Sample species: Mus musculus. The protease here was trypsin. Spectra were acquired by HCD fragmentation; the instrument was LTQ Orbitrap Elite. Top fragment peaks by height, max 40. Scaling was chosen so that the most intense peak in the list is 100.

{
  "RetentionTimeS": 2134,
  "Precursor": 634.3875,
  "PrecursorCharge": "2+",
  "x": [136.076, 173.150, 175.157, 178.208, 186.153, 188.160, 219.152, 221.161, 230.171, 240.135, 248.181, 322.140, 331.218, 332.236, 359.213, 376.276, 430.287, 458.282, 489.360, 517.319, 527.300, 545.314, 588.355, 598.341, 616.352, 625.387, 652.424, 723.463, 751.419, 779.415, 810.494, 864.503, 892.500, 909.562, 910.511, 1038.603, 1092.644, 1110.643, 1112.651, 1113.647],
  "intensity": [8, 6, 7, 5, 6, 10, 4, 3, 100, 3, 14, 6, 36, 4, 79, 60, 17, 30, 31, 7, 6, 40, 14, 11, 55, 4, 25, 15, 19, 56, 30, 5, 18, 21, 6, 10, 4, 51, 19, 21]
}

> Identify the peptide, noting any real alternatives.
{"(tmt)-EVSAYIK(tmt)": "99%"}

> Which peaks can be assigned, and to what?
{"136.076": "immonium Y", "230.171": "tag ion", "322.140": "SAY internal", "331.218": "a1", "359.213": "b1", "376.276": "y1", "430.287": "a2", "458.282": "b2", "489.360": "y2", "517.319": "a3", "527.300": "b3-H2O", "545.314": "b3", "588.355": "a4", "598.341": "b4-H2O", "616.352": "b4", "625.387": "parent-H2O++", "652.424": "y3", "723.463": "y4", "751.419": "a5", "779.415": "b5", "810.494": "y5", "864.503": "a6", "892.500": "b6", "909.562": "y6"}

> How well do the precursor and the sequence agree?
We calculate m/z 634.3867, so the error is +1.2 ppm.

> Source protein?
Elongation factor 1-alpha 2 (Eef1a2, P62631), residues 173 to 179.

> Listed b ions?
b1, b2, b3, b4, b5 and b6.

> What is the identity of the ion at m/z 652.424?
The peak at m/z 652.424 is assigned to y3, which represents the last 3 residues (YIK), charge 1+.